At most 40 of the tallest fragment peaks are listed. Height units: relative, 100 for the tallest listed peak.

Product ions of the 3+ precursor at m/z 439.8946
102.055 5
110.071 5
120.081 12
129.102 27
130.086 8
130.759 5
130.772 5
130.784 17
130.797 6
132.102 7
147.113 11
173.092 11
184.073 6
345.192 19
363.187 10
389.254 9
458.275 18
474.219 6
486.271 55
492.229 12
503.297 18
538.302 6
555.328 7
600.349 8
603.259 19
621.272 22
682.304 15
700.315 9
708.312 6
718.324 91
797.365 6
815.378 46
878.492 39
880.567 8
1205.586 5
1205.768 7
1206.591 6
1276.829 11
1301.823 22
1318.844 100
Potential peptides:
#1 KLFNPPEESEK	0.99
Molecular formula: C59H92N14O20; Monoisotopic mass: 1316.6612 Da; Mass error: +0.6 ppm; Intensity explained: 54%; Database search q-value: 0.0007; Source protein: COX assembly mitochondrial protein 2 homolog (CMC2, Q9NRP2); Order taken from the database: K1-F3, S9-E10
Peak annotations:
102.055 5 imm(E)
110.071 5 ?
120.081 12 imm(F)
129.102 27 y1-H2O
130.086 8 y1-NH3
130.759 5 ?
130.772 5 ?
130.784 17 ?
130.797 6 ?
132.102 7 ?
147.113 11 y1
173.092 11 y3-H2O 2+
184.073 6 ?
345.192 19 ?
363.187 10 y3
389.254 9 b3
458.275 18 ?
474.219 6 y4-H2O
486.271 55 b4-NH3
492.229 12 y4
503.297 18 b4
538.302 6 ?
555.328 7 ?
600.349 8 b5
603.259 19 y5-H2O
621.272 22 y5
682.304 15 ?
700.315 9 y6-H2O
708.312 6 ?
718.324 91 y6
797.365 6 y7-H2O
815.378 46 y7
878.492 39 ?
880.567 8 ?
1205.586 5 ?
1205.768 7 ?
1206.591 6 ?
1276.829 11 ?
1301.823 22 ?
1318.844 100 ?

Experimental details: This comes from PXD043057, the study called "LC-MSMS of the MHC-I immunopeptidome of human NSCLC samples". Organism(s): Homo sapiens. Sample conditions: material: lung tumor tissue; clinical group: non-small cell lung carcinoma; extract: MHC class I immunoprecipitation (W6/32), eluted peptides. The analysis was done without digesting the sample with a protease. Acquisition instrument: orbitrap.